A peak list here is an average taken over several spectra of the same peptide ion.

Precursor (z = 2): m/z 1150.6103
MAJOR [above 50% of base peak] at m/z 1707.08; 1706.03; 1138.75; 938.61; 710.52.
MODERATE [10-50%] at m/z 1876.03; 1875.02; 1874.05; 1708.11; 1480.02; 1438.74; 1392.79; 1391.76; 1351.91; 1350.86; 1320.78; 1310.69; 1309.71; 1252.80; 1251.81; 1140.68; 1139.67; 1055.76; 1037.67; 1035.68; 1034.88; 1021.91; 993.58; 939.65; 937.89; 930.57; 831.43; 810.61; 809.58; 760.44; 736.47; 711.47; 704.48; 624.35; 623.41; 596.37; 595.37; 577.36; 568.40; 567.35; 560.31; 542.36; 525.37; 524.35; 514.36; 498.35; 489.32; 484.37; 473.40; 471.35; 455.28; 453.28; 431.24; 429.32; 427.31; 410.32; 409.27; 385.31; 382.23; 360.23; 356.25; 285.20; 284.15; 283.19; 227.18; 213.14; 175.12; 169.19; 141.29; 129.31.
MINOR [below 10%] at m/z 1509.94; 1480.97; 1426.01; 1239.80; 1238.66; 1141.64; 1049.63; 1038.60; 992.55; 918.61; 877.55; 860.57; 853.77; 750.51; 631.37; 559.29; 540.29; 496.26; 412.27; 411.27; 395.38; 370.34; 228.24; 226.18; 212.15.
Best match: GSGGPAPAPEEVITVEVPEVPLR (prob. 0.99)
Bonds covered: 16 of 22; Order not fixed by the main ion series: G1-G4, P9-E10, P18-E19, P21-L22
Ion assignments: y6 (710.52); y15 iso1 (1707.08); y15 (1706.03); y10 (1138.75); y8 (938.61); y10 iso1 (1139.67); y11 (1251.81); b8-H2O (577.36); y17 iso1 (1875.02); y6 iso1 (711.47); y7 (809.58); b8 (595.37); y17 (1874.05); y3 (385.31); y4 (484.37); b6-H2O (409.27); y9 (1037.67); y11 iso1 (1252.80); b6 (427.31); a8 (567.35); y8 iso1 (939.65); y17++ (937.89); b5 (356.25); y12 (1350.86); b7 (524.35); y7 iso1 (810.61); y12 iso1 (1351.91); y19++ (1021.91); y13 (1480.02); b6-H2O iso1 (410.32); y1 (175.12); y15++ (853.77); y9 iso1 (1038.60); y13 iso1 (1480.97); a7 (496.26); b12 (1049.63)

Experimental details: Source organism: Zea mays. Tandem mass spectra were obtained by HCD. Low-resolution MS/MS; allow 0.5 m/z on fragment masses.